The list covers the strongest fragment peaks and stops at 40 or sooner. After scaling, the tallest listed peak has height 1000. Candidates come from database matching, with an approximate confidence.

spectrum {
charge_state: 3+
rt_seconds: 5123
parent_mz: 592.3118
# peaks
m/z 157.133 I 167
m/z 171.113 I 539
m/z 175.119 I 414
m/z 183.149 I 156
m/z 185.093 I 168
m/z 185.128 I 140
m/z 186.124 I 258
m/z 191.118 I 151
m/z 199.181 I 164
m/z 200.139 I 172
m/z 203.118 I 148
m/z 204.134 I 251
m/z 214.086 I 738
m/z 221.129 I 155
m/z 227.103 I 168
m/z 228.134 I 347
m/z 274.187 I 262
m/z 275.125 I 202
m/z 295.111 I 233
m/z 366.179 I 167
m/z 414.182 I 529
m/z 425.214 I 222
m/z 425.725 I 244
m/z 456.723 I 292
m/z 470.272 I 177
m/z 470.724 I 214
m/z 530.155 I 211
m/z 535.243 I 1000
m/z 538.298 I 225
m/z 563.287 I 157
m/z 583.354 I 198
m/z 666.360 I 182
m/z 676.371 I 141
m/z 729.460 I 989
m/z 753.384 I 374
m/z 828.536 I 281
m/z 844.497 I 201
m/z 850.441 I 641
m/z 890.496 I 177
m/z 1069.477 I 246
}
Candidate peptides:
1) GIVQGMDDMVGGGKIIK[Carbamidomethyl]: 40%
2) other: 60%
What each peak is: 171.113 [b2] | 186.124 [y1-H2O] | 204.134 [y1] | 729.460 [y7] | 753.384 [y14²⁺] | 828.536 [y8] | 850.441 [y16-H2O²⁺]

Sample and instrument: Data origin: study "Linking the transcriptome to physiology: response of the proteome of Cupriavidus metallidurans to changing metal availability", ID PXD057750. Sampled organism(s): Cupriavidus metallidurans CH34. The sample: medium: Tris-buffered mineral salt medium with sodium gluconate. Protein cleavage by trypsin. The mass spectrometer used was Orbitrap Exploris 480, with HCD as the fragmentation method.